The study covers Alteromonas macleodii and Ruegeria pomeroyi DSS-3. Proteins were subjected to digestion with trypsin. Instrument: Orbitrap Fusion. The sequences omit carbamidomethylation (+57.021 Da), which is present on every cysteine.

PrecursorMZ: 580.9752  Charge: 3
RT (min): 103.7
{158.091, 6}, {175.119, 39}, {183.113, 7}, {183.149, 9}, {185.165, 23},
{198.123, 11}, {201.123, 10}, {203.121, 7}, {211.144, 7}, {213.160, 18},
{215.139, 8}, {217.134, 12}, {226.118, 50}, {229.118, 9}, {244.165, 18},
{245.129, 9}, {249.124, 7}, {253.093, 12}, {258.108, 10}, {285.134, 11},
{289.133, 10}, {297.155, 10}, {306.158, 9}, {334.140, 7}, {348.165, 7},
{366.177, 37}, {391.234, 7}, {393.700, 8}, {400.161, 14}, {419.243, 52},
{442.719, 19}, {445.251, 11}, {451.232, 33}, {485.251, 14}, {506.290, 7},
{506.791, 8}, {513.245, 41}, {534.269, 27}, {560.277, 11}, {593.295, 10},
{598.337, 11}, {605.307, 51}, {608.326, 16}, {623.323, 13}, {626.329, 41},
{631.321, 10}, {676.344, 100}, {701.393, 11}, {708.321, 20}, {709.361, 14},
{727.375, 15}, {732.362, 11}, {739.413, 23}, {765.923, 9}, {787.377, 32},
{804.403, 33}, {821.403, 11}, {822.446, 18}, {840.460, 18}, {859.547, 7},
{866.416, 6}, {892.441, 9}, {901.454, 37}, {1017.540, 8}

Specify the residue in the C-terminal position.
Arginine, i.e. R.

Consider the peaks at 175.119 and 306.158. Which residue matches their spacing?
Between the peaks lies a gap of 131.039, matching methionine (M), for which the residue mass is 131.040.

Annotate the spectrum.
y1+ +R: 175.119
y2+ +M: 306.158
y3+ +L: 419.243
y4+ +D: 534.269
y5+ +A: 605.307
y6+ +A: 676.344
y7+ +Q: 804.403
y8+ +P: 901.454
y8++: 451.232
b2+ +ID: 229.118
b3+ +H: 366.177
b4+ +F: 513.245
b5+ +L: 626.329
b6+ +L: 739.413
b7+ +T: 840.460
y1-NH3+: 158.091
y2-NH3+: 289.133
y7-NH3+: 787.377
y7-H2O++: 393.700
y8-NH3++: 442.719
b3-H2O+: 348.165
b7-H2O+: 822.446
a2+: 201.123
a4+: 485.251
a5+: 598.337
internal PQ-CO: 198.123
internal LT: 215.139
internal PQ: 226.118
internal LM: 245.129
internal DH: 253.093
internal AAD: 258.108
internal HF: 285.134
internal PQA: 297.155
internal DHF: 400.161

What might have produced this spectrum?
1. IDHFLLTPQAADLMR (99%)